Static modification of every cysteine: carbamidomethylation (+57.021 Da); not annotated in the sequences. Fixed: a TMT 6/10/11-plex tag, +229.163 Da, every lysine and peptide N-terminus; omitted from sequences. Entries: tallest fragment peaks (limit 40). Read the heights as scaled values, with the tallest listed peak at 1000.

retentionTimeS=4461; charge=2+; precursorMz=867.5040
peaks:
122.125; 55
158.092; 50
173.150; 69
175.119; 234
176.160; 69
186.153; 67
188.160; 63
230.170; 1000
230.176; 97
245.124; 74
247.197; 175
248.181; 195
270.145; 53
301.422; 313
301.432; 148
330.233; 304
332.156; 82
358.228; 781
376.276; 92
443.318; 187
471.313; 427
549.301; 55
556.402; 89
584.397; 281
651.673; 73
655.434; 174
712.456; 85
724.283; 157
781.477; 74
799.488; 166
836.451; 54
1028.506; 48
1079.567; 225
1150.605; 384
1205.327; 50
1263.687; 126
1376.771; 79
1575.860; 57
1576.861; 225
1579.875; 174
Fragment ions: 175.12 is y(1) +R, 549.30 is y(5), 836.45 is y(8) +SVT, 1079.57 is y(11) +GSV, 1150.61 is y(12) +A, 1263.69 is y(13) +L, 1376.77 is y(14) +L, 358.23 is b(1) +Q, 471.31 is b(2) +L, 584.40 is b(3) +L, 655.43 is b(4) +A, 712.46 is b(5) +G, 799.49 is b(6) +S, 158.09 is y(1)-NH3, 245.12 is y(2)-NH3, 332.16 is y(3)-NH3, 781.48 is b(6)-H2O, 330.23 is a(1), 443.32 is a(2), 556.40 is a(3), 230.17 is tag ion
Sequence: QLLAGSVSVTSLSSR
Estimated probability: 0.99
Modified residues: only the fixed ones
Chemical formula: C71[13C]4H133N20[15N]O25
Monoisotopic mass: 1732.9886 Da
Order not fixed by the main ion series: S8-T10, S11-S14

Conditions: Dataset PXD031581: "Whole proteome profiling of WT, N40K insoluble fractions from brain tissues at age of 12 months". The sample under study is from Mus musculus. Digest: trypsin. The instrument was Q Exactive HF, and the fragmentation method was HCD.